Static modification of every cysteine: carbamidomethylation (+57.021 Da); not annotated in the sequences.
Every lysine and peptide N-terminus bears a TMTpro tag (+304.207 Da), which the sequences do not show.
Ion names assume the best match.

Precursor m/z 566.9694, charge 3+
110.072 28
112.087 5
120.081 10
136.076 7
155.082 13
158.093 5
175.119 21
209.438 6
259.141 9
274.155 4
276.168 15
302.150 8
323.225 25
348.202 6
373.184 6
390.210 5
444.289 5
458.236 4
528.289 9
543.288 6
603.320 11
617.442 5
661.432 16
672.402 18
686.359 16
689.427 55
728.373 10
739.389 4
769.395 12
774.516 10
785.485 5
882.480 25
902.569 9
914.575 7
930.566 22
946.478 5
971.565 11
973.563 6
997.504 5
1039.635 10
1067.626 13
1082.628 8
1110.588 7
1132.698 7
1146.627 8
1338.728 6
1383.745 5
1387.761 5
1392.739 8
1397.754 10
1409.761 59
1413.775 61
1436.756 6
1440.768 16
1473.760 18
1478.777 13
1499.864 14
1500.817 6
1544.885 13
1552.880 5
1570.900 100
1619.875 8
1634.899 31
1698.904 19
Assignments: 175.119 y1 +R; 276.168 y2 +T; 390.210 y3 +N; 603.320 y5 +NV; 689.427 b3 +RLD; 158.093 y1-NH3; 259.141 y2-NH3; 373.184 y3-NH3; 686.359 y6-CH4SO; 946.478 y8-CH4SO; 672.402 b3-NH3; 785.485 b4-NH3; 1146.627 b7-CH4SO; 661.432 a3; 1698.904 prec; 112.087 imm(R-NH3)
Suggested sequence: RLDLM(ox)M(ox)NVNTR [very strong]
PTMs: oxidation on M5 and oxidation on M6
Matched intensity: 24%
Protein's organism: Homo sapiens
Precursor neutral mass: 1697.886 Da
Order not fixed by the main ion series: R1-D3, L4-M6, N7-V8

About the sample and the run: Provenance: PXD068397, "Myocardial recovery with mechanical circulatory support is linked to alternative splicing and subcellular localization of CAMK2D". The biological material was derived from Homo sapiens. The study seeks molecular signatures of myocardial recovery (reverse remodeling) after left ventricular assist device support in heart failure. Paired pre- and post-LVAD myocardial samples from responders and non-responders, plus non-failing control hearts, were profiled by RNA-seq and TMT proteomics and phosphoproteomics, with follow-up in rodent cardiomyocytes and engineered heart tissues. Protein cleavage by trypsin. Instrument = Q Exactive HF-X. The software merged each recognised isotope cluster into one peak at charge 1.